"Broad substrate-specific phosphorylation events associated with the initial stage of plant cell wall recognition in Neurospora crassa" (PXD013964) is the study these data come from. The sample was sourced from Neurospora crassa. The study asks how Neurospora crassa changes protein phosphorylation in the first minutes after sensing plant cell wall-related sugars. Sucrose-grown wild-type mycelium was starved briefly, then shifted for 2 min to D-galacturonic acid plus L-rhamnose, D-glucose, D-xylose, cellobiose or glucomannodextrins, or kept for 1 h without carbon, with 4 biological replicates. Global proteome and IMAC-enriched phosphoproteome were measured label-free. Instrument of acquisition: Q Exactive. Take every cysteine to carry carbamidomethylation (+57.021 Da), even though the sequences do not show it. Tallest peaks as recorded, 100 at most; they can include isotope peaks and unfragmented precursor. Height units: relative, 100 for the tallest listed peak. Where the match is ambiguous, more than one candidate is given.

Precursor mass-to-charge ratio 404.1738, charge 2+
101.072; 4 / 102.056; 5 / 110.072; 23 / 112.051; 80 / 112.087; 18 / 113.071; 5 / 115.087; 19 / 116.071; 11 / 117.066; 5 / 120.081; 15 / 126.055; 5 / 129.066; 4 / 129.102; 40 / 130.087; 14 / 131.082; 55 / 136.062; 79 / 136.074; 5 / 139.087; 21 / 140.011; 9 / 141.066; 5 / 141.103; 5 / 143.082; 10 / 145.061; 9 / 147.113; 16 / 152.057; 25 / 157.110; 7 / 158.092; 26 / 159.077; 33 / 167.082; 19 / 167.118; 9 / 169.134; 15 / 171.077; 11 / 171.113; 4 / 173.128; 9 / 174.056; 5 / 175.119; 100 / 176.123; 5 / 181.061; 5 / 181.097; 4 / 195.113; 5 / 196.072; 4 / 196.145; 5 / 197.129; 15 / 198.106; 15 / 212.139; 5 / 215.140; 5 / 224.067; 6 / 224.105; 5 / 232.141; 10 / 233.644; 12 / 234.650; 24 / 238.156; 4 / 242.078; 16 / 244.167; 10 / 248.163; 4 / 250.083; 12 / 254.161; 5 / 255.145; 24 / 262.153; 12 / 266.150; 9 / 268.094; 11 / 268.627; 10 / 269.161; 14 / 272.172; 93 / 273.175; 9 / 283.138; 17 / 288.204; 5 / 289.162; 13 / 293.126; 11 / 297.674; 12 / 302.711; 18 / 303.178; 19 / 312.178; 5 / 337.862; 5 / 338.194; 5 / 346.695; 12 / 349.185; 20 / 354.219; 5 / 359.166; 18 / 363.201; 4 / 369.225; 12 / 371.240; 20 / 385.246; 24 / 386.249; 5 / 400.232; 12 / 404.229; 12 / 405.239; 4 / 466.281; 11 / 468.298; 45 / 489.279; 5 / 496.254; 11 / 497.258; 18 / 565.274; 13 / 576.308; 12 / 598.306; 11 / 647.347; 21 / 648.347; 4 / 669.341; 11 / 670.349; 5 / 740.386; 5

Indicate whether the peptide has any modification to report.
Yes, it carries phosphorylation on S3.

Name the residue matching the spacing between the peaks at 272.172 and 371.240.
The separation is 99.068, consistent with valine (V) at residue mass 99.068.

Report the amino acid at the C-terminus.
Arginine, R.

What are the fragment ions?
Imm-R-NH3: 112.087
a2: 145.061
y1-H2O: 157.110
y1-NH3: 158.092
y1: 175.119
y1 iso1: 176.123
y4++: 234.650
b3-H3PO4: 242.078
y2-H2O: 254.161
y2-NH3: 255.145
y5-H3PO4++: 269.161
y2: 272.172
y2 iso1: 273.175
y6-H3PO4++: 297.674
y3: 371.240
y4: 468.298

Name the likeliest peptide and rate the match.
{"DGS[+79.9663]PVPR": "99%"}